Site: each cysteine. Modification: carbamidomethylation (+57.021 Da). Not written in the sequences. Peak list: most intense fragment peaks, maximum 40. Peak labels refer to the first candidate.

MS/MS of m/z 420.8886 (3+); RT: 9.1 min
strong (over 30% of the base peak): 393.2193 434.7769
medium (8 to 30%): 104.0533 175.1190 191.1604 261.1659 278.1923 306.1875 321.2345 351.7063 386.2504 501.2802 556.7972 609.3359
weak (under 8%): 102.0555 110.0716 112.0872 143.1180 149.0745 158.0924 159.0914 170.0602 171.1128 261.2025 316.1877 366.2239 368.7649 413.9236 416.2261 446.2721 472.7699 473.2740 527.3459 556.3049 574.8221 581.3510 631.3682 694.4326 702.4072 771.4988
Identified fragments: 175.1190 y1 +R, 631.3682 y4 +HK(me2)Y, 316.1877 y4²⁺, 702.4072 y5 +A, 351.7063 y5²⁺, 416.2261 y6²⁺ +E, 472.7699 y7²⁺ +L, 501.2802 y8²⁺ +G, 158.0924 y1-NH3, 556.3049 y9-H2O²⁺, 556.7972 y9-NH3²⁺, 102.0555 imm. E, 104.0533 imm. M, 110.0716 imm. H, 112.0872 imm. R-NH3, 473.2740 y7²⁺ 13C
Suggested sequence: MQGLEAHK(me2)YR (85%)
Mods: dimethylation on K8; Molecular formula: C55H89N17O15S; Explained intensity: 31%; Cleavages seen: 6 of 9; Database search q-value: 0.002; Protein match: Tricarboxylate transport protein, mitochondrial (Slc25a1, Q8JZU2); Position in protein: 248-257; Species: Mus musculus

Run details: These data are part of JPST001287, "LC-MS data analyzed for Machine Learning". The biological source of the sample is Mus musculus. Method study using machine learning to classify true peptide chromatographic peaks versus noise in LC-MS/MS data. Tryptic digests of a single mouse liver were analysed unlabelled for algorithm training and evaluation, and as a 1:1 mixture of light and heavy dimethyl-labelled peptides for a quantitative test. Sample conditions: strain: C57BL/6; material: liver; health: healthy adult male; extract: tryptic and Lys-C peptides; mix: light and heavy dimethyl-labelled liver digest 1:1. For digestion, trypsin was used. The measurements were made on Q Exactive.